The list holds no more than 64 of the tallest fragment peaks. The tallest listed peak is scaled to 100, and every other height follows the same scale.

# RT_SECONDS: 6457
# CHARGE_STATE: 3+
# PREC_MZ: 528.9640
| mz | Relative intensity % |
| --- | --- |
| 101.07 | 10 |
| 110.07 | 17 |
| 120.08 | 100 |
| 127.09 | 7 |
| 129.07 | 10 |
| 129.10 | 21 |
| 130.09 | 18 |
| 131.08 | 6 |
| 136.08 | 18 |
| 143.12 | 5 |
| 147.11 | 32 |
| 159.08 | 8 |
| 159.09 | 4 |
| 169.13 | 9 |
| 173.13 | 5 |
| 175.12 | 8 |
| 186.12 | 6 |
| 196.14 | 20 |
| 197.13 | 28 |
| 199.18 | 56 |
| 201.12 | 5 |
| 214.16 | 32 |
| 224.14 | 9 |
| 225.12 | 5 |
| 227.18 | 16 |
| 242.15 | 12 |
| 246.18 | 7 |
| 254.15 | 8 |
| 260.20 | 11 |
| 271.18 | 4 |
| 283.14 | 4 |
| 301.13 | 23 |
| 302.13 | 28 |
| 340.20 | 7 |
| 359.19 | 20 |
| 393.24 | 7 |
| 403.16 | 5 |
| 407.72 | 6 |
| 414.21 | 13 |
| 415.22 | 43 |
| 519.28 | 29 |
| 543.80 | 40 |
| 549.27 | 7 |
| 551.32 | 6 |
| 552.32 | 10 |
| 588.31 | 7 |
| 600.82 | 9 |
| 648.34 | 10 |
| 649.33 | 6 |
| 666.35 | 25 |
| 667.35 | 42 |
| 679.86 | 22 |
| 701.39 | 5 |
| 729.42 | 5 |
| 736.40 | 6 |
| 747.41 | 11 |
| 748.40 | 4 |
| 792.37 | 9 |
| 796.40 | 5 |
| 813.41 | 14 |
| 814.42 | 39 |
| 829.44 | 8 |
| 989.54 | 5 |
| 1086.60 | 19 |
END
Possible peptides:
* LLSANPGK[+57.0215]VVC[+57.0215]ELK	more likely than not
Precursor neutral mass: 1583.870 Da
What each peak is:
129.10	y1-H2O
130.09	y1-NH3
147.11	y1
199.18	a2
227.18	b2
260.20	y2
340.20	PGK[+57.0215] internal
403.16	C[+57.0215]EL internal
543.80	y9++
549.27	y4
600.82	y10++
648.34	y5
679.86	y12++
736.40	y13++
747.41	y6
989.54	y8
1086.60	y9

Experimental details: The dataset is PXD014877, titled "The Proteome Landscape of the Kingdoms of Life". Experimental condition: organism: Gallus gallus; fraction: high-pH fraction 7. The protease used was trypsin. Instrument = Q Exactive; fragmentation = HCD.